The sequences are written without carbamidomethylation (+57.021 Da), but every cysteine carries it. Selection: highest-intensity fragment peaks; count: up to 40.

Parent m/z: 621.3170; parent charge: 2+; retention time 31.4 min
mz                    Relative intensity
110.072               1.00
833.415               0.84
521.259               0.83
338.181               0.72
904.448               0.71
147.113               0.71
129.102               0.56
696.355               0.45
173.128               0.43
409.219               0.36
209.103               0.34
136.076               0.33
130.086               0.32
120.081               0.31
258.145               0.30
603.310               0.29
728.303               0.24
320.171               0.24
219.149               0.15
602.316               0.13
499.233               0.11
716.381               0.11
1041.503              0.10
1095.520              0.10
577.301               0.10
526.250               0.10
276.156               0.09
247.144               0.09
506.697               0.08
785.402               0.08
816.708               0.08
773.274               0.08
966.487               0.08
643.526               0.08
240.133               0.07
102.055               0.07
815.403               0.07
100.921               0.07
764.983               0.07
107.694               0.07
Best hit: SLHAHGLSYEK (very high, 99%)
Formula: C55H84N16O17
Monoisotopic mass: 1240.6200 Da
Explained intensity: 82%
Cleavages seen: 8 of 10
From protein: Coagulation factor V (F5, P12259)
Residues: 1669-1679
Explained peaks:
mz,ion
102.055,imm(E)
110.072,imm(H)
129.102,y1-H2O
130.086,y1-NH3
136.076,imm(Y)
147.113,y1
173.128,a2
209.103,internal HA
258.145,y2-H2O
276.156,y2
320.171,y5++
338.181,b3
409.219,b4
521.259,y9++
526.250,y4
696.355,y6
716.381,b7
785.402,b8-H2O
815.403,y7-H2O
833.415,y7
904.448,y8
966.487,b9
1041.503,y9
1095.520,b10

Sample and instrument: The sample originates from Homo sapiens. Conditions of this sample: extract: depleted plasma, basic reversed-phase peptide fraction; fraction: 7. The technique used to fragment the peptides was HCD.